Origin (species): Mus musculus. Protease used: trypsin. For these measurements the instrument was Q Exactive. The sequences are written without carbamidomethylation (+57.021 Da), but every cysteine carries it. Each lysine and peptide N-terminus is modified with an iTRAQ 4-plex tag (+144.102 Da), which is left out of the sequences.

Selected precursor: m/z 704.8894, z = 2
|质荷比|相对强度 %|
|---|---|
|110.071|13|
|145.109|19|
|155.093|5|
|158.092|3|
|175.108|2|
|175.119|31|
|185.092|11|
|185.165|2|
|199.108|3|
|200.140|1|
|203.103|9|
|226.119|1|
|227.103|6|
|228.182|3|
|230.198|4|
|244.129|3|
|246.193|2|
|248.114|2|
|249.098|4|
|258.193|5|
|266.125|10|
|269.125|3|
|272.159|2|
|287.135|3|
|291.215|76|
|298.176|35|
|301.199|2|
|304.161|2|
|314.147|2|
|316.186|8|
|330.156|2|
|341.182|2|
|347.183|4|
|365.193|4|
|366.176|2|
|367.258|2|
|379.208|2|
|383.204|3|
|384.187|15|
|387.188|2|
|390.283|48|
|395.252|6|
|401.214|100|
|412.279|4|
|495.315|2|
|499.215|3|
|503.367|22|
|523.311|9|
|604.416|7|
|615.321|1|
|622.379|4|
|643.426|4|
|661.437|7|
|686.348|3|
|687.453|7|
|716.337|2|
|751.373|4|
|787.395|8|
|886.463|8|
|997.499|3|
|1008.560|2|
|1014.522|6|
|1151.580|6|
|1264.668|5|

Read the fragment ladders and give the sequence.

The uncharged mass of the precursor at m/z 704.8894 (2+) is 1407.764 Da.

y series | from C-terminus | start H2O + H+ (19.018):
y1 175.119: +156.101 = R
y2 304.161: +129.042 = E
y3 401.214: +97.053 = P
y(n) 686.348: +285.134 = tentatively E + R, or V + W, order unknown
y(n) 787.395: +101.047 = T
y(n) 886.463: +99.068 = V
y(n) 1014.522: +128.059 = Q
y(n) 1151.580: +137.058 = H
Gap between the last y ion and the whole peptide (MH+): 257.19 = L/I with the terminal +144.10

Start at 1.007 (a proton) and follow the b series from the N-terminus:
b1 258.193: +257.186 = L/I with the terminal +144.10
b2 395.252: +137.059 = H
b3 523.311: +128.059 = Q
b4 622.379: +99.068 = V
b(n) 1008.560: +386.181 = an unread stretch
Taking water and the last b ion from MH+ leaves 382.20 = an unread stretch

Together the steps give LHQVT[gap 285.134]PER, with each open stretch written as its mass. L stands for leucine or isoleucine, which have the same mass.

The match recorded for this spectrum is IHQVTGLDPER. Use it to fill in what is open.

285.134 Da is GLD, whose residues add up to 285.132.
Calculated mass 1407.759 Da; observed 1407.764 Da.

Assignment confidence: 0.99
Marked peaks: 110.071 (imm(H)) | 145.109 (tag ion) | 158.092 (y1-NH3) | 175.119 (y1) | 199.108 (int(PE-CO)) | 227.103 (int(PE)) | 230.198 (a1) | 258.193 (b1) | 266.125 (int(HQ)) | 272.159 (int(TGL)) | 287.135 (y2-NH3) | 304.161 (y2) | 365.193 (int(HQV)) | 367.258 (a2) | 383.204 (y3-H2O) | 384.187 (y3-NH3) | 387.188 (int(TGLD)) | 395.252 (b2) | 401.214 (y3) | 495.315 (a3) | 499.215 (y4-NH3) | 523.311 (b3) | 622.379 (b4) | 686.348 (y6) | 787.395 (y7) | 886.463 (y8) | 997.499 (y9-NH3) | 1008.560 (b8) | 1014.522 (y9) | 1151.580 (y10)